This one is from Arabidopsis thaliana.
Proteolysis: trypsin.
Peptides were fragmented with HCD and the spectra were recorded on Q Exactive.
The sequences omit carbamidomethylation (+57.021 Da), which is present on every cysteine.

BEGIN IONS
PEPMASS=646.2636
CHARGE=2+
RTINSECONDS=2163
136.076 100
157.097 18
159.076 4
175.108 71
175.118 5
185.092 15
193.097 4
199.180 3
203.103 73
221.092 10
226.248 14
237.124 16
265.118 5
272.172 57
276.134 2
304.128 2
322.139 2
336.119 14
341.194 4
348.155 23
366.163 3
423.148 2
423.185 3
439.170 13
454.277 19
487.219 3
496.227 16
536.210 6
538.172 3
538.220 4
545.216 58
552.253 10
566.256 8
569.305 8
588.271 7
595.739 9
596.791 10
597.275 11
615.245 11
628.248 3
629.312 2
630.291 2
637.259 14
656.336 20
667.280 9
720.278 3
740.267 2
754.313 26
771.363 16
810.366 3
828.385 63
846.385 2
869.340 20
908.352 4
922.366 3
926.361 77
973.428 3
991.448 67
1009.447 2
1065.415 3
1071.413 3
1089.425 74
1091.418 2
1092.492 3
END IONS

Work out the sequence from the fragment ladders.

A neutral mass of 1290.513 Da follows from the precursor at m/z 646.2636 with charge 2+.

y series | from C-terminus | start H2O + H+ (19.018):
y1 175.118: +156.100 = R
y2 272.172: +97.054 = P
y3 439.170: +166.998 = S(+79.97)
y4 552.253: +113.083 = L/I
y5 667.280: +115.027 = D
y6 754.313: +87.033 = S
y7 869.340: +115.027 = D
y8 926.361: +57.021 = G
y9 1089.425: +163.064 = Y
Delta (MH+ - last y): 202.09 = a gap that could be A + M, or T + T

The b ions, taken from the N-terminus, build up from a proton (1.007):
b2 203.103: +202.096 = a gap that could be A + M, or T + T
b3 366.163: +163.060 = Y
b4 423.185: +57.022 = G
b5 538.220: +115.035 = D
b7 740.267: +202.047 = a gap that could be D + S

The steps fix {202.096}YGDSDLS[Phospho]PR, where a mass stands for residues that they leave open. L is written for L/I.

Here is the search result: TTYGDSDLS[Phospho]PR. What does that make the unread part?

Gap 202.096 -> TT (202.095)
Peptide mass: 1290.513 Da (calculated).

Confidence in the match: confident, 99%
Peaks accounted for: 136.076 -> imm. Y, 175.108 -> a2, 175.118 -> y1, 185.092 -> b2-H2O, 193.097 -> YG-CO internal, 203.103 -> b2, 221.092 -> YG internal, 237.124 -> TY-CO internal, 265.118 -> TY internal, 272.172 -> y2, 304.128 -> TYG-H2O internal, 322.139 -> TYG internal, 336.119 -> YGD internal, 341.194 -> y3-H3PO4, 348.155 -> b3-H2O, 366.163 -> b3, 423.148 -> YGDS internal, 423.185 -> b4, 439.170 -> y3, 454.277 -> y4-H3PO4, 496.227 -> y9-H3PO4++, 536.210 -> y9-H2O++, 538.220 -> b5, 545.216 -> y9++, 552.253 -> y4, 569.305 -> y5-H3PO4, 595.739 -> y10++, 597.275 -> parent-H3PO4++, 637.259 -> parent-H2O++, 656.336 -> y6-H3PO4, 667.280 -> y5, 740.267 -> b7, 754.313 -> y6, 771.363 -> y7-H3PO4, 828.385 -> y8-H3PO4, 869.340 -> y7, 908.352 -> y8-H2O, 926.361 -> y8, 991.448 -> y9-H3PO4, 1071.413 -> y9-H2O, 1089.425 -> y9, 1092.492 -> y10-H3PO4